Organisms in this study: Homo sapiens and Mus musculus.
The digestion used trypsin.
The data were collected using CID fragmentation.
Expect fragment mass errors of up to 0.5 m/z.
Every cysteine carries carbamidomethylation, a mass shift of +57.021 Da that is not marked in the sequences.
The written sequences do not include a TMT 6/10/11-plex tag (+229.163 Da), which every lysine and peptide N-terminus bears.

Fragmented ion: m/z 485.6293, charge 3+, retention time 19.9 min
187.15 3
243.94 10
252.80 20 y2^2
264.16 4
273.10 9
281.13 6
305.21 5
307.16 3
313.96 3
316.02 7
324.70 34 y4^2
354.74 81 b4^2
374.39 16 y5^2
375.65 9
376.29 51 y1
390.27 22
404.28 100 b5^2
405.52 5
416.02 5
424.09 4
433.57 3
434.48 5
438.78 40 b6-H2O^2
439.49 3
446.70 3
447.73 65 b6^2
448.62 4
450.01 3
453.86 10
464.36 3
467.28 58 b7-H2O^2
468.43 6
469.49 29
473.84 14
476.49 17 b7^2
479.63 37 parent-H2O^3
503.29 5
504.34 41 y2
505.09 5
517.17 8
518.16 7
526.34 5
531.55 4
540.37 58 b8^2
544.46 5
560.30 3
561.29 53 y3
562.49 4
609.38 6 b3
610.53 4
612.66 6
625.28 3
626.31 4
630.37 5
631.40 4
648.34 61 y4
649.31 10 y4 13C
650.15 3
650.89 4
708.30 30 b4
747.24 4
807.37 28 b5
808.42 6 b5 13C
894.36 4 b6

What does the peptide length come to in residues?
Its length is 9 residues.

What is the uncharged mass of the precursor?
By the relation M = (m/z − 1.00728) × 3, M is 1453.866 Da.

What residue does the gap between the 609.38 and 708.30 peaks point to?
A gap of 98.92 fits valine (V), residue mass 99.07.

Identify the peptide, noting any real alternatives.
HLEVVSGQK
How sure: 99%

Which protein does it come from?
Protein CIP2A (Cip2a, Q8BWY9, Mus musculus), residues 32 to 40.

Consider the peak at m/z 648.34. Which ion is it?
m/z 648.34 is identified as y4, representing the last 4 residues (SGQK), charge 1+.

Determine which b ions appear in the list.
b3, b4, b5, b6, b7 and b8.